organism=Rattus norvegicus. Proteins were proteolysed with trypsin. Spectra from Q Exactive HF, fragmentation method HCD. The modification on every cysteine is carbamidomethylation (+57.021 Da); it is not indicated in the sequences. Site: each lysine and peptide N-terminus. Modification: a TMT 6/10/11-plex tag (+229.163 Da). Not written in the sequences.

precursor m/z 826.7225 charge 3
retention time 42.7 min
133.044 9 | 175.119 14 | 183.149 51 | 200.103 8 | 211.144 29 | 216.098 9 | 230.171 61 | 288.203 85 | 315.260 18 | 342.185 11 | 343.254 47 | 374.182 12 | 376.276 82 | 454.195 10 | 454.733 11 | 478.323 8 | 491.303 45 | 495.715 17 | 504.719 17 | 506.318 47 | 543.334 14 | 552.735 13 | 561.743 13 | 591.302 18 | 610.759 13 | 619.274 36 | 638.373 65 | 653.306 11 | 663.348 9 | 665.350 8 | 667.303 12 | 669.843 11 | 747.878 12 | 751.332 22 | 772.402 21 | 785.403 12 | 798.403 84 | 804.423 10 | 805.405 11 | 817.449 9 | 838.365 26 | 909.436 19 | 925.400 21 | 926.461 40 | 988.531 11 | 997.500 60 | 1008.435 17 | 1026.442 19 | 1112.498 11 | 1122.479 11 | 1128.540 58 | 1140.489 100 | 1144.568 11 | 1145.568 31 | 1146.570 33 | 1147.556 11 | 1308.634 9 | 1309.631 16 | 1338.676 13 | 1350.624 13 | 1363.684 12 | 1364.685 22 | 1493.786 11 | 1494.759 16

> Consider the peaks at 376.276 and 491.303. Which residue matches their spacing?
The difference is 115.027, which corresponds to aspartate (D), residue mass 115.027.

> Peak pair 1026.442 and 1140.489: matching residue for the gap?
The residue mass of asparagine (N) is 114.043, which matches the gap of 114.047.

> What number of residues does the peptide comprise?
Its length is 17 residues.

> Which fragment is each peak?
376.276 y1, 491.303 y2, 638.373 y3, 798.403 y4, 926.461 y5, 997.500 y6, 1128.540 y7, 1338.676 y9, 669.843 y9^2+, 591.302 b3, 751.332 b4, 838.365 b5, 925.400 b6, 1026.442 b7, 1140.489 b8, 1350.624 b10, 909.436 y5-17, 454.733 y5-18^2+, 1008.435 b7-18, 1122.479 b8-18, 1112.498 a8, 183.149 int PI-28, 200.103 int AQ, 211.144 int PI, 216.098 int TN, 342.185 int PIM, 133.044 immonium C(cam), 230.171 tag ion

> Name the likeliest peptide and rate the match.
ETMCSSTNPIMAQCFDK [99%]

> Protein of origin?
Unconventional myosin-Ic (Myo1c, Q63355), residues 553 to 569.